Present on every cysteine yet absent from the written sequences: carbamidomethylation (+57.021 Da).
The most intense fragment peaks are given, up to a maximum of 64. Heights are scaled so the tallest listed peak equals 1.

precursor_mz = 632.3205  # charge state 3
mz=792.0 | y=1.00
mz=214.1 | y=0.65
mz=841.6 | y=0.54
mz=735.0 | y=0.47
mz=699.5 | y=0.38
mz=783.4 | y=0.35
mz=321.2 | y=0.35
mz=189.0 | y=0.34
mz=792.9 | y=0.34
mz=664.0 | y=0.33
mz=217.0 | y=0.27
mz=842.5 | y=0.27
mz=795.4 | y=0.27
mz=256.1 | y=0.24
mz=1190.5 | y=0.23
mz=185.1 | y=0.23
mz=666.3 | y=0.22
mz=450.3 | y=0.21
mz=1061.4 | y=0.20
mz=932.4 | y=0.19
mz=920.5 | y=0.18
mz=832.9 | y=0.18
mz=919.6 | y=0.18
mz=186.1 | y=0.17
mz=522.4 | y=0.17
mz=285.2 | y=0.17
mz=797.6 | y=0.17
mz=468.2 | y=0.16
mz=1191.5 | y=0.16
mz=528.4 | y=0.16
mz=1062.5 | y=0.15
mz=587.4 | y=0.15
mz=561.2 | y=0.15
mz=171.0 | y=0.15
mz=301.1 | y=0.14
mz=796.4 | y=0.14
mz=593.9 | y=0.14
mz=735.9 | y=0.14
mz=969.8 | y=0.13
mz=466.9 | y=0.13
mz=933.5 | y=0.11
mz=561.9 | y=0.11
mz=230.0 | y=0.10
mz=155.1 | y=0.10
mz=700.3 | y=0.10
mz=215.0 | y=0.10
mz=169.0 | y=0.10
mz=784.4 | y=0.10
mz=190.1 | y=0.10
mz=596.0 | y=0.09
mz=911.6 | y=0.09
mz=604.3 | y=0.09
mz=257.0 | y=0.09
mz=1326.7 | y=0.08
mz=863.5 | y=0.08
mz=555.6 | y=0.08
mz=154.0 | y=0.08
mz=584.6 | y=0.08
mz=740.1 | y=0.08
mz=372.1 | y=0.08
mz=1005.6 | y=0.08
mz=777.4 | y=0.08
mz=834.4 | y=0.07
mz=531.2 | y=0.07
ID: GGVVNAAK(+8)EEHETDEK(+8)R(+10) (99%)
Mods: a heavy SILAC label on K8, a heavy SILAC label on K16 and a heavy SILAC label on R17 | Monoisotopic mass: 1893.9391 Da | Mass error: +0.3 ppm | Bonds covered: 14 of 16 | From protein: U2 snRNP-associated SURP motif-containing protein (U2SURP, O15042) | Taxon: Homo sapiens | Order taken from the database: G2-V3, T13-D14
Ions assigned: y13^2 792.0, b3 214.1, y14^2 841.6, y12^2 735.0, y11^2 699.5, y2 321.2, y10^2 664.0, y6 795.4, y9 1190.5, y1 185.1, y5 666.3, y3 450.3, y8 1061.4, y7 932.4, y16^2 919.6, a4 or b7^2 285.2, y9 isotope 1191.5, y13^3 528.4, y8 isotope 1062.5, y6 isotope 796.4, y7^2 or y11^3 466.9, y7 isotope 933.5, y9^2 596.0, y10 1326.7, y6-18 777.4, b9 834.4, y8^2 531.2

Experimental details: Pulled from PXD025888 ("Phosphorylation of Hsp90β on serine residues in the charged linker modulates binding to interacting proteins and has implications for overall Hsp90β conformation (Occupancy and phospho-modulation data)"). The origin of the sample is Homo sapiens. Mass spectrometer used: Orbitrap Fusion. Fragments were measured at unit resolution, so match them within 0.5 m/z.